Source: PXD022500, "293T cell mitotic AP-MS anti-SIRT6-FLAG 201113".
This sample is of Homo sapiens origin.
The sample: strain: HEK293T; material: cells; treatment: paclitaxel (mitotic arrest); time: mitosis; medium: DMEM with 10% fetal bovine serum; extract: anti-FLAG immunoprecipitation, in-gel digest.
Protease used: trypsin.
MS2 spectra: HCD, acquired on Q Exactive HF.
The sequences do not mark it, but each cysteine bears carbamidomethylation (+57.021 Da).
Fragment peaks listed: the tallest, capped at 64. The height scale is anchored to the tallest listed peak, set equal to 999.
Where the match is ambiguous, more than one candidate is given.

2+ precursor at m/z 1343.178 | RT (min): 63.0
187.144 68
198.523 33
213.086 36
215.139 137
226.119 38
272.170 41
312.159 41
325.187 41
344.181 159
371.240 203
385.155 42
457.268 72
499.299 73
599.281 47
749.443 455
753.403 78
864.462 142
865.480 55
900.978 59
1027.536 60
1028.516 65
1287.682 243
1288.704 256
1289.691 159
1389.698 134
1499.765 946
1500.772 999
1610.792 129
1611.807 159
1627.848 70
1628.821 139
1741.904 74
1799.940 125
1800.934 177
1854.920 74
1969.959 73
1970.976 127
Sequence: TLELCVDNLQPDFLYDHIQPVR
Est. probability: 99%
Modifications: only the fixed ones
Molecular formula: C120H185N31O37S
Theoretical neutral mass: 2684.3268 Da
Share of listed intensity explained: 72%
Cleavages seen: 11 of 21
Protein match: Transformation/transcription domain-associated protein (TRRAP, Q9Y4A5)
Location: 848-869
Observed mass: 2684.341 Da
Marked peaks:
187.144 68 a2
198.523 33 ?
213.086 36 int PD
215.139 137 b2
226.119 38 int QP
272.170 41 ?
312.159 41 ?
325.187 41 int QPV
344.181 159 b3
371.240 203 y3
385.155 42 ?
457.268 72 b4
499.299 73 y4
599.281 47 b5-H2O
749.443 455 y6
753.403 78 ?
864.462 142 y7
865.480 55 ?
900.978 59 ?
1027.536 60 y8
1028.516 65 ?
1287.682 243 y10
1288.704 256 ?
1289.691 159 ?
1389.698 134 ?
1499.765 946 y12
1500.772 999 y12 isotope
1610.792 129 y13-NH3
1611.807 159 y13-NH3 isotope
1627.848 70 ?
1628.821 139 ?
1741.904 74 ?
1799.940 125 ?
1800.934 177 ?
1854.920 74 ?
1969.959 73 y16
1970.976 127 y16 isotope